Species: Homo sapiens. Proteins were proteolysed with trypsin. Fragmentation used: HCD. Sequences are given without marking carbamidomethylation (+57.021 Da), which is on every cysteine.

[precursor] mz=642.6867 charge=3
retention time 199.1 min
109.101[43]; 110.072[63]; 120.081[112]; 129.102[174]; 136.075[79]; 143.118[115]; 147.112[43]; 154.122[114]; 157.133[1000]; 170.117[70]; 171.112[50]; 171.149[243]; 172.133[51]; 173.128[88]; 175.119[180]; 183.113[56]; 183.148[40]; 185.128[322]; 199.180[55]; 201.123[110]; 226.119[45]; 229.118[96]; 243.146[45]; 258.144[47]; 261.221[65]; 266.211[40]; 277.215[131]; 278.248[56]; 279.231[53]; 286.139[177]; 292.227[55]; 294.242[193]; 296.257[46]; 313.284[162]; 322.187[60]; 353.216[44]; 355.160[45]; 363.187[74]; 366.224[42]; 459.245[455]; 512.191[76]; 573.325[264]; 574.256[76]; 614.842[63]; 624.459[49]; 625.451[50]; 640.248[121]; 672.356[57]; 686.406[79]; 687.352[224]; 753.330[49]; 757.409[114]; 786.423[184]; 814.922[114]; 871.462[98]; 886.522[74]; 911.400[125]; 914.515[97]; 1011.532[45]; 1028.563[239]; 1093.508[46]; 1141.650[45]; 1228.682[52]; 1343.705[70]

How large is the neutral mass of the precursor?
First m/z − 1.00728, then × 3: 1925.038 Da.

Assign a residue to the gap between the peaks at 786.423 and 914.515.
The step is 128.092; lysine (K) has residue mass 128.095 and matches it.

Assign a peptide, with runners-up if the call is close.
AILN[Deamidated]GIDSINKVLDHFR (firm, 99%)

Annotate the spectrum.
175.119 y1, 322.187 y2, 459.245 y3, 687.352 y5, 786.423 y6, 914.515 y7, 1028.563 y8, 1141.650 y9, 1228.682 y10, 614.842 y10++, 1343.705 y11, 672.356 y11++, 757.409 y13++, 814.922 y14++, 871.462 y15++, 185.128 b2, 1011.532 y8-NH3, 157.133 a2, 143.118 GI-CO internal, 171.112 GI internal, 173.128 SI-CO internal, 183.113 SI-H2O internal, 201.123 SI internal, 229.118 LN[Deamidated] internal, 243.146 NK internal, 286.139 LN[Deamidated]G internal, 110.072 imm(H), 120.081 imm(F)

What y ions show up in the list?
y1, y2, y3, y5, y6, y7, y8, y9, y10, y11, y13, y14 and y15.

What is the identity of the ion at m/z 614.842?
You are looking at y10++ at m/z 614.842, which corresponds to the last 10 residues (SINKVLDHFR), charge 2+.

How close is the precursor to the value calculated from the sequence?
By calculation the m/z is 642.6863, which means an error of +0.6 ppm.